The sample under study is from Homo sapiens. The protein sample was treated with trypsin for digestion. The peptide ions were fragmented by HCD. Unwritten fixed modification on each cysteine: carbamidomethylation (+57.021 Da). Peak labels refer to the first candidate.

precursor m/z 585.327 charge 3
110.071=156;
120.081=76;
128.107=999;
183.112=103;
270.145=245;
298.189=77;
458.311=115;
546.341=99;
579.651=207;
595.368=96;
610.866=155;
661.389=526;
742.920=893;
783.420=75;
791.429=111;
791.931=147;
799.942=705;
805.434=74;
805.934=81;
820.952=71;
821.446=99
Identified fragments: {"458.31": "y4+", "595.37": "y5+ +H", "298.19": "y5++", "546.34": "y10++", "610.87": "y11++ +E", "661.39": "y12++ +T", "742.92": "y13++ +Y", "799.94": "y14++ +N", "270.15": "b2+ +(ac)-IN", "791.43": "y14-NH3++", "128.11": "a1+", "579.65": "p-NH3+++", "110.07": "Imm-H", "791.93": "y14-NH3++ M+1"}
Proposed peptide: (ac)-INYTEGRAVLHVALR
Match probability: 0.99
Chemical formula: C78H128N24O22; Share of listed intensity explained: 89%; Bonds covered: 7 of 14; Source protein: Glucose-6-phosphate isomerase (GPI, P06744); Position in protein: 90-104; Measured neutral mass: 1752.959 Da; Order not fixed by the main ion series: G6-L10, V12-R15